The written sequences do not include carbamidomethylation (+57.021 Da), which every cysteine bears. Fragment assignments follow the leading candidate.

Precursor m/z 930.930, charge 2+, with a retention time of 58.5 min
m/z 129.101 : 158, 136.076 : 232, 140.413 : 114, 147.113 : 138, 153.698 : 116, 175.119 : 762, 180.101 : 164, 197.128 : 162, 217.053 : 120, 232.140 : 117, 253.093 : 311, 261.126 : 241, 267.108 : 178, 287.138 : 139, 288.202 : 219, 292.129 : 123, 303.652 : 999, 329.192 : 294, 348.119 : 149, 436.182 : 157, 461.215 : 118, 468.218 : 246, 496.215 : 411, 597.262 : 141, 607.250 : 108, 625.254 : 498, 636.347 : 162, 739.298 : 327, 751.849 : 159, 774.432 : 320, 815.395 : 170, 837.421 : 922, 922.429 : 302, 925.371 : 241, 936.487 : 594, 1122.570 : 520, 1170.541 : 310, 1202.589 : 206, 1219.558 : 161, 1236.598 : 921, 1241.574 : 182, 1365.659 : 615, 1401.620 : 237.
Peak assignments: y1+ +R (175.12) | y2+ +L (288.20) | y5+ +YNA (636.35) | y7+ +SN (837.42) | y8+ +V (936.49) | y9+ +W (1122.57) | y10+ +N (1236.60) | y11+ +E (1365.66) | y12++ +H (751.85) | b5+ (496.22) | b6+ +E (625.25) | b7+ +N (739.30) | b8+ +W (925.37) | b6-H2O+ (607.25) | a5+ (468.22) | a6+ (597.26) | precursor-NH3++ (922.43) | int. DH (253.09) | int. HE (267.11) | Imm-Y (136.08)
Suggested sequence: GSVDHENWVSNYNALR
Chance of being right: 0.99
Modifications: none
Monoisotopic mass: 1859.8551 Da
Matched intensity: 62%
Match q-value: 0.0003
Protein: Soluble calcium-activated nucleotidase 1 (CANT1, Q8WVQ1)
Position in protein: 255-270
Neutral mass: 1859.845 Da
Order not shown by the fragments: G1-D4, S10-N11, Y12-A14

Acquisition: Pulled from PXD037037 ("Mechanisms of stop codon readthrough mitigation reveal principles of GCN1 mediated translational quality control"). Species in the dataset: Caenorhabditis elegans and Homo sapiens. Digestion was done with trypsin. Instrument: Q Exactive HF, HCD.